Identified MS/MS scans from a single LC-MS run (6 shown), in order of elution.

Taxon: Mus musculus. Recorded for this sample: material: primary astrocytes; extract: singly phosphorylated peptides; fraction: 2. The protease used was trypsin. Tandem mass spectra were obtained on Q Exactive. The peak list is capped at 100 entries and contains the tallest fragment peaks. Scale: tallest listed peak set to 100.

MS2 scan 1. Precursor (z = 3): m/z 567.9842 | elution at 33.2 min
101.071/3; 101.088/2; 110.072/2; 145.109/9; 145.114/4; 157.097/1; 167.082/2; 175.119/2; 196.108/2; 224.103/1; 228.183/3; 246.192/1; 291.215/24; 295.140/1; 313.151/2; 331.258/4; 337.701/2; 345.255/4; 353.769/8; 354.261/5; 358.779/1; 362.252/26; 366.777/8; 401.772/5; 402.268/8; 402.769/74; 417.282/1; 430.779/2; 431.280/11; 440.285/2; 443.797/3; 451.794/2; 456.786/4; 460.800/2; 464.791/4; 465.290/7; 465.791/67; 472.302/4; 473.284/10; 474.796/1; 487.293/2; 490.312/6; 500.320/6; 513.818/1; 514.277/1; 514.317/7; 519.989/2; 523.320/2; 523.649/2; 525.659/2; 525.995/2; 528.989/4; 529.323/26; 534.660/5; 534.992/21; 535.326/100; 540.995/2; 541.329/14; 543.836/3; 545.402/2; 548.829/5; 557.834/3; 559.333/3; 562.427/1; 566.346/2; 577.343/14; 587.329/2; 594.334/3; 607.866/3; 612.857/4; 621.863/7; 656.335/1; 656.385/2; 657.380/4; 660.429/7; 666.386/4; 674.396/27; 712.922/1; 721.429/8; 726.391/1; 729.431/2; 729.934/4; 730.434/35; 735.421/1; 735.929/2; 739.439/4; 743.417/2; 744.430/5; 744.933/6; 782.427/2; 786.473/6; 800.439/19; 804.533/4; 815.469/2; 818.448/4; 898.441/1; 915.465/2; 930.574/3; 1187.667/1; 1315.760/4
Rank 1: [iTRAQ4plex]-K[iTRAQ4plex]K[iTRAQ4plex]DGS[Phospho]PSQAK[iTRAQ4plex], probability 99%
Calculated monoisotopic mass: 1700.9310 Da
Matched peaks: precursor-H3PO4+++ 535.326 | b3++ 402.769 | b5-H3PO4++ 465.791 | y5 674.396 | y2 362.252 | y1 291.215 | y7-H3PO4 800.439 | y4 577.343 | b4++ 431.280 | y3-NH3 473.284 | whole tag 145.109 | b6-H3PO4++ 514.317 | b8-H3PO4++ 621.863 | y3 490.312 | b3 804.533 | b2++ 345.255 | y3-H2O 472.302 | y4-H2O 559.333 | b5-H3PO4 930.574 | y9-H3PO4++ 594.334 | imm Q 101.071 | b7-H3PO4++ 557.834 | y5-H2O 656.385 | y6-H3PO4 743.417 | y8-H3PO4 915.465 | y5++ 337.701 | int. PSQ 313.151 | y9-H3PO4 1187.667 | int. PSQ-H2O 295.140

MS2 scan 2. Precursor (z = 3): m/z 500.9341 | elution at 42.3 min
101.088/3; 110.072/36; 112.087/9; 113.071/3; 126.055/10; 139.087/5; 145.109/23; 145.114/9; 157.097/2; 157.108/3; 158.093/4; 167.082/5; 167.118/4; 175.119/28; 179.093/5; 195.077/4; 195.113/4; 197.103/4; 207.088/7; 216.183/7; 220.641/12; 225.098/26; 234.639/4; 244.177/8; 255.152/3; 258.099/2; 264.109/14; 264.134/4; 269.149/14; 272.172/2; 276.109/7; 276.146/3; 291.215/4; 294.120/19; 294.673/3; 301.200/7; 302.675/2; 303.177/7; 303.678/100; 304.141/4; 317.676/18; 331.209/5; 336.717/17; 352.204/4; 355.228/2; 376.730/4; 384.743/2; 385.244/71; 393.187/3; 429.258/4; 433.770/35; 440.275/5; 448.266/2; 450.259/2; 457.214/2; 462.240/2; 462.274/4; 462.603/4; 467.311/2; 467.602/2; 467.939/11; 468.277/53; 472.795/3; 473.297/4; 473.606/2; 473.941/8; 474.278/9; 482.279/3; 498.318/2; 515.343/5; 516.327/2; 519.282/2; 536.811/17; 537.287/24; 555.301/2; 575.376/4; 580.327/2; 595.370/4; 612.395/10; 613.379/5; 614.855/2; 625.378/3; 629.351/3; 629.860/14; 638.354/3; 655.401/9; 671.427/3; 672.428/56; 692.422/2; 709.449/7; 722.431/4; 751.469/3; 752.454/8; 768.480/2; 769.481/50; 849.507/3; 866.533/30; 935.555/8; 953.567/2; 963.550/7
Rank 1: [iTRAQ4plex]-VSHS[Phospho]PPPK[iTRAQ4plex]QR, probability 99%
Calculated monoisotopic mass: 1499.7853 Da
Matched peaks: y5++ 385.244 | y4 672.428 | y5 769.481 | imm H 110.072 | y6++ 433.770 | y6 866.533 | y1 175.119 | int. SH 225.098 | b4-H3PO4 537.287 | whole tag 145.109 | b5-H3PO4++ 317.676 | y8-H3PO4++ 536.811 | y4++ 336.717 | b4-H3PO4++ 269.149 | imm R-NH3 112.087 | y4-NH3 655.401 | y5-NH3 752.454 | b1 244.177 | y7-H3PO4 935.555 | a1 216.183 | int. SH-H2O 207.088 | y2 303.177 | b2 331.209 | a3 440.275 | b3++ 234.639 | y3 575.376 | int. SH-CO 197.103 | int. PPK[iTRAQ4plex]Q 595.370 | y5-NH3++ 376.730 | y1-NH3 158.093 | int. PP 195.113 | int. PP-CO 167.118 | y1-H2O 157.108 | y6-NH3 849.507 | b3-H2O 450.259 | b9-H3PO4++ 614.855 | int. PK[iTRAQ4plex]Q 498.318 | int. PPK[iTRAQ4plex] 467.311 | int. PPPK[iTRAQ4plex]Q 692.422 | y9-H3PO4++ 580.327

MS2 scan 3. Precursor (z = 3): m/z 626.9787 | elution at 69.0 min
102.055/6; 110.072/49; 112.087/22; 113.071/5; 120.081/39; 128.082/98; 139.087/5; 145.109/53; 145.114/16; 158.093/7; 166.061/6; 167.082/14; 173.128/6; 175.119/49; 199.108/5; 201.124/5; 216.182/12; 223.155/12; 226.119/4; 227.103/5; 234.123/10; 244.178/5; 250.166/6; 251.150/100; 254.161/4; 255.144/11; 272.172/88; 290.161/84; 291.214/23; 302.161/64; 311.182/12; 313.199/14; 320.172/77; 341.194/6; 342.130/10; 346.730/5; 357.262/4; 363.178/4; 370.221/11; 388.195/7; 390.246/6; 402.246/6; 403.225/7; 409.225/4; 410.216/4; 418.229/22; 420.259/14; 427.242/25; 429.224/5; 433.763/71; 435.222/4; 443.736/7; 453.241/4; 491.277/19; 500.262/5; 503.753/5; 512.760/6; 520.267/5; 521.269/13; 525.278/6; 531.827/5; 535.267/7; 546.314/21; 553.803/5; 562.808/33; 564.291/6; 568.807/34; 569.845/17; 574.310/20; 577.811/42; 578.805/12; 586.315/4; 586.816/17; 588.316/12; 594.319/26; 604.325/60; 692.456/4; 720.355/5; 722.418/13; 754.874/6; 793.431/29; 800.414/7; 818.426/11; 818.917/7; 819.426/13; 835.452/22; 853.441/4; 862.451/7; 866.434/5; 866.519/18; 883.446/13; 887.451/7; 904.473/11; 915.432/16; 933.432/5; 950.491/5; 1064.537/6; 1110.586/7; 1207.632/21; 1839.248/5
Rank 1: [iTRAQ4plex]-VS[Phospho]GGFPEDSSK[iTRAQ4plex]EK[iTRAQ4plex], probability 99%
Calculated monoisotopic mass: 1877.9137 Da
Matched peaks: y5++ 433.763 | y8++ 604.325 | whole tag 145.109 | imm F 120.081 | precursor-H3PO4+++ 594.319 | b4-H3PO4 427.242 | y1 291.214 | y8 1207.632 | b5-H3PO4 574.310 | y6++ 491.277 | y5 866.519 | b8-H3PO4 915.432 | b2-H3PO4 313.199 | y2 420.259 | a1 216.182 | b3-H3PO4 370.221 | int. PED 342.130 | y7 1110.586 | b7-H3PO4 800.414 | y4++ 390.246 | imm E 102.055 | y2-H2O 402.246 | b1 244.178 | y3++ 346.730 | y3 692.456

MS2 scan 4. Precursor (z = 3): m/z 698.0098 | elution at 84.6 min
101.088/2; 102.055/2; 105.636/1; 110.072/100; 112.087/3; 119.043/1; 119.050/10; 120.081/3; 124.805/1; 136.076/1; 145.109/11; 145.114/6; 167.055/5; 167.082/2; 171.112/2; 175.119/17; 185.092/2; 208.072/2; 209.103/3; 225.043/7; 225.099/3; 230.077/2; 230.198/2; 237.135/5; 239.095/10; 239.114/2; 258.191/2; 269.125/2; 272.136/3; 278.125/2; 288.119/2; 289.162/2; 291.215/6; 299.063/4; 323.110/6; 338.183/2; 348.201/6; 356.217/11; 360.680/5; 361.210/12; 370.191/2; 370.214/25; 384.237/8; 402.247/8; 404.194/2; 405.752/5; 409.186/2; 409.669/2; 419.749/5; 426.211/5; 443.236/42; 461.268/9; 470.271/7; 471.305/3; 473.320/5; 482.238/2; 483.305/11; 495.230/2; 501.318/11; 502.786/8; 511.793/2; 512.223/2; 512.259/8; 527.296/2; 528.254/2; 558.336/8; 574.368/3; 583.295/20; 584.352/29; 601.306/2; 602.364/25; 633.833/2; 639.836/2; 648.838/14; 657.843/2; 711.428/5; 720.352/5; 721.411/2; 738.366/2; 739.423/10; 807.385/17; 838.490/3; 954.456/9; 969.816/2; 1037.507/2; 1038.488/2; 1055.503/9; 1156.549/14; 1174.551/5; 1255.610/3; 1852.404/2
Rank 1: [iTRAQ4plex]-LGSVTHVTTFSHAS[Phospho]PGNR, probability 99%
Calculated monoisotopic mass: 2091.0021 Da
Matched peaks: imm H 110.072 | y4 443.236 | b5-H2O 584.352 | b6++ 370.214 | b5 602.364 | y6-H3PO4 583.295 | y8-H3PO4 807.385 | y1 175.119 | y11-H3PO4 1156.549 | b6-H2O++ 361.210 | b4 501.318 | whole tag 145.109 | b4-H2O 483.305 | b6 739.423 | b8-H2O++ 461.268 | y9-H3PO4 954.456 | y10-H3PO4 1055.503 | b3 402.247 | b3-H2O 384.237 | y5-H3PO4 512.259 | b8++ 470.271 | int. HV 237.135 | b7++ 419.749 | y4-NH3 426.211 | a6 711.428 | y7-H3PO4++ 360.680 | a4 473.320 | y7-H3PO4 720.352 | imm R-NH3 112.087 | y2-NH3 272.136 | y12-H3PO4 1255.610 | imm F 120.081 | int. SH 225.099 | a5 574.368 | b7 838.490 | int. HA 209.103 | y10-H3PO4++ 528.254 | int. TH 239.114 | y7++ 409.669 | b6-H2O 721.411 | int. VTH 338.183 | a1 230.198 | b1 258.191 | b9-H2O++ 511.793 | y8-H3PO4++ 404.194 | y2 289.162 | int. PGN 269.125

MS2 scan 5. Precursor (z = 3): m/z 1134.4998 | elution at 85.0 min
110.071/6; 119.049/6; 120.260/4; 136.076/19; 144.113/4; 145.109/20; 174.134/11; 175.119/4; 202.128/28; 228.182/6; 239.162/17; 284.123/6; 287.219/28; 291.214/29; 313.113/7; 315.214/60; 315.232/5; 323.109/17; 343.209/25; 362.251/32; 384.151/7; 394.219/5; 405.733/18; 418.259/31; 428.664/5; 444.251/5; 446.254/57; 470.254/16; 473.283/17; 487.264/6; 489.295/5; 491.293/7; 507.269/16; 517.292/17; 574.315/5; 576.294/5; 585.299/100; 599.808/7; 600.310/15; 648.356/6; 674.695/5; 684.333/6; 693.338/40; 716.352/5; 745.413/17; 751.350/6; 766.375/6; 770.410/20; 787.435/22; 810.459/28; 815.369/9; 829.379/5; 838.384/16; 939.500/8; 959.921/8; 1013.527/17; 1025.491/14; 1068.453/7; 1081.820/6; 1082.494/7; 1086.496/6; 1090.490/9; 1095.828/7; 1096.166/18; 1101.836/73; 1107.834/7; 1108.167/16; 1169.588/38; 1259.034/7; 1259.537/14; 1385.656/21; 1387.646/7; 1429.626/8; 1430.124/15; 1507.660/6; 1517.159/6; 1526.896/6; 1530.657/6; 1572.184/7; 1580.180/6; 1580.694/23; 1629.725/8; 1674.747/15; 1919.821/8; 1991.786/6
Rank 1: [iTRAQ4plex]-GLMAGGRPEGQYS[Phospho]EDEDTDTEEYREAK[iTRAQ4plex], probability 99%
Calculated monoisotopic mass: 3400.4646 Da
Matched peaks: y8++ 585.299 | precursor-H3PO4+++ 1101.836 | b2 315.214 | b3 446.254 | y10++ 693.338 | y8 1169.588 | y2 362.251 | a3 418.259 | y1 291.214 | y5 810.459 | a2 287.219 | b1 202.128 | b7 787.435 | y10 1385.656 | b7-NH3 770.410 | whole tag 145.109 | imm Y 136.076 | y5++ 405.733 | y3-H2O 473.283 | b9 1013.527 | b4 517.292 | b9++ 507.269 | y6++ 470.254 | y24-H3PO4++ M+1 1430.124 | y20-H3PO4++ M+1 1259.537 | a1 174.134 | y12++ 815.369 | b17-H3PO4++ 959.921 | y12 1629.725 | y6 939.500 | y24-H3PO4++ 1429.626 | y20-H3PO4++ 1259.034 | b11++ 599.808 | y3 491.293 | y10-H2O++ 684.333 | int. PEG 284.123 | b7++ 394.219 | a4 489.295 | b5 574.315 | y8-H2O++ 576.294

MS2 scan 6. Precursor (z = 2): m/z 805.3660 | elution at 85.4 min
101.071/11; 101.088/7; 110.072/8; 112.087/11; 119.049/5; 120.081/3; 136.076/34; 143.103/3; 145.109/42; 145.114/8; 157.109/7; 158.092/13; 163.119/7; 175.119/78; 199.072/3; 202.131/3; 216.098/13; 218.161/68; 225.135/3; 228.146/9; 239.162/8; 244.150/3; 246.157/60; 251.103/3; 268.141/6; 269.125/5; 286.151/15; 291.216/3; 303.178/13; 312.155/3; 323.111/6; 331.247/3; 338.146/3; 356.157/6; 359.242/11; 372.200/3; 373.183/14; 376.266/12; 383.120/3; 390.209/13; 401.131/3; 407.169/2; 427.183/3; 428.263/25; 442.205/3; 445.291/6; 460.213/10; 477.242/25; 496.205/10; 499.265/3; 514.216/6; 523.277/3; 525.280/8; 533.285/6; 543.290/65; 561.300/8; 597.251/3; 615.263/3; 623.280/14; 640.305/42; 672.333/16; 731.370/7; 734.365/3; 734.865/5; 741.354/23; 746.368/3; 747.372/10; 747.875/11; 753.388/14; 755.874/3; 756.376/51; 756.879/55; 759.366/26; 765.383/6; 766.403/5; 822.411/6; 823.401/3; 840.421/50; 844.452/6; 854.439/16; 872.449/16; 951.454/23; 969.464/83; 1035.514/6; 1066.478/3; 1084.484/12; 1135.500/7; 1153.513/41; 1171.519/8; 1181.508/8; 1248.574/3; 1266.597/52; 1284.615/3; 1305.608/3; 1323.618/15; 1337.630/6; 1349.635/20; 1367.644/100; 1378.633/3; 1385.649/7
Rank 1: [iTRAQ4plex]-TLS[Phospho]DESIYSSQR, probability 99%
Calculated monoisotopic mass: 1608.7154 Da
Matched peaks: y8 969.464 | y1 175.119 | a1 218.161 | b4-H3PO4 543.290 | b1 246.157 | precursor-H3PO4++ M+1 756.879 | y11-H3PO4 1266.597 | precursor-H3PO4++ 756.376 | y7 840.421 | whole tag 145.109 | y5 640.305 | y10-H3PO4 1153.513 | imm Y 136.076 | b6-H3PO4 759.366 | y4 477.242 | b3-H3PO4 428.263 | y8-H2O 951.454 | b7-H3PO4 872.449 | b5-H3PO4 672.333 | y2-NH3 286.151 | y3-NH3 373.183 | y5-NH3 623.280 | y6 753.388 | y1-NH3 158.092 | y2 303.178 | int. SQ 216.098 | y3 390.209 | y9 1084.484 | imm Q 101.071 | b2 359.242 | imm R-NH3 112.087 | y4-NH3 460.213 | y1-H2O 157.109 | y7-H2O 822.411 | b8-H3PO4 1035.514 | b11-H3PO4 1337.630 | int. YS 251.103 | y3-H2O 372.200 | y9-H2O 1066.478 | y7-NH3 823.401 | a2 331.247